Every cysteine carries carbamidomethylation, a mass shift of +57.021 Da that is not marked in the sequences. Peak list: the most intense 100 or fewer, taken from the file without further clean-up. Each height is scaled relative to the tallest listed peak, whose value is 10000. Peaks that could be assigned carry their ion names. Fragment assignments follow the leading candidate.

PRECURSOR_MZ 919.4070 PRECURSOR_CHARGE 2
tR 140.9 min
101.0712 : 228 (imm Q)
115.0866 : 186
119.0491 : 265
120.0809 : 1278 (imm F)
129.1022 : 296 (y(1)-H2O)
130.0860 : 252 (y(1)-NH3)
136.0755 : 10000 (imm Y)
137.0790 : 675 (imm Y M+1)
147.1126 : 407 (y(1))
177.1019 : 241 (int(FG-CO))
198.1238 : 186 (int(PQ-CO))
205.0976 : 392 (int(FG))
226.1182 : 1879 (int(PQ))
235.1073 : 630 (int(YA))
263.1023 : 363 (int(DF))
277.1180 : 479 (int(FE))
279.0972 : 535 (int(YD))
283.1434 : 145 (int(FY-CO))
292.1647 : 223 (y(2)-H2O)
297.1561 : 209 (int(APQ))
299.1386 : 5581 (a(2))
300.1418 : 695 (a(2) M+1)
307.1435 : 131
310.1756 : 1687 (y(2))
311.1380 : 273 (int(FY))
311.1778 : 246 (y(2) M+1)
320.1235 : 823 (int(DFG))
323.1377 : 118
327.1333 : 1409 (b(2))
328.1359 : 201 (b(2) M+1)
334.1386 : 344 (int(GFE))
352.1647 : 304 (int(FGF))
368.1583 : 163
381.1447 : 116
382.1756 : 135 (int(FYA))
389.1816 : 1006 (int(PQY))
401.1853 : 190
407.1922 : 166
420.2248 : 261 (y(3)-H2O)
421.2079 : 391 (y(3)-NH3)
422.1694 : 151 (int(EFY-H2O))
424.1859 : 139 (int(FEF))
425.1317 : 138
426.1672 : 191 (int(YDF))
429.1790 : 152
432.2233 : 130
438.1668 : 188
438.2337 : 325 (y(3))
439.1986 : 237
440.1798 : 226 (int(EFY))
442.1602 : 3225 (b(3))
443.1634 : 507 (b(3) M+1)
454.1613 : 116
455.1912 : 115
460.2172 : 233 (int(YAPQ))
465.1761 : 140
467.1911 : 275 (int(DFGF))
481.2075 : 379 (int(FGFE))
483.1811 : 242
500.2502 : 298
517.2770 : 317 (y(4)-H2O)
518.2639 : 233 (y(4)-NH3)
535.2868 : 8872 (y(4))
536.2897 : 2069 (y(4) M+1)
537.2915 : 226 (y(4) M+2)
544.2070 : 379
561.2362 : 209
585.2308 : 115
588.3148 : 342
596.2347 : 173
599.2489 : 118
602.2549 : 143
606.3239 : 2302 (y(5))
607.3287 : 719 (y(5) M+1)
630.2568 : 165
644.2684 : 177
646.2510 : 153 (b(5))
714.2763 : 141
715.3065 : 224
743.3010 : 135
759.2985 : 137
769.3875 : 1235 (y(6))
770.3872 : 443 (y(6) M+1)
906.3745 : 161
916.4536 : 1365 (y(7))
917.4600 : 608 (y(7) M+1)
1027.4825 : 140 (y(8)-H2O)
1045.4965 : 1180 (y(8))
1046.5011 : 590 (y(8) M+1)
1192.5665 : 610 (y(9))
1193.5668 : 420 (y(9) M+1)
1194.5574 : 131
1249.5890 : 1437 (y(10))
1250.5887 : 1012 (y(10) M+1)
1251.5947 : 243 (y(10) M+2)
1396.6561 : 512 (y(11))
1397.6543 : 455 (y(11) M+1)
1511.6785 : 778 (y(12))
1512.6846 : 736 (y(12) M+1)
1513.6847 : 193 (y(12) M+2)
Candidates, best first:
#1 YYDFGFEFYAPQYK [confident]
Mods: none | Molecular formula: C93H112N16O24 | Calculated mass: 1836.8035 Da | Precursor error: -2.2 ppm | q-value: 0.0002 | Precursor neutral mass: 1836.799 Da | Stretches of unproven order: none

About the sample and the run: The specimen is from Aedes aegypti aegypti. Eggshells enriched by Dounce homogenization and filtration, extracted in 6 M guanidine HCl, ethanol precipitated, run 1 cm into SDS-PAGE gel, in-gel trypsin/LysC digestion, Q Exactive Plus nanoESI LC-MS/MS. The sample: material: eggshell from mature ovarian follicles; extract: 6 M guanidine hydrochloride extraction, gel band; time: 4 days after blood meal. The digesting enzyme was trypsin. The instrument in this experiment was Q Exactive Plus.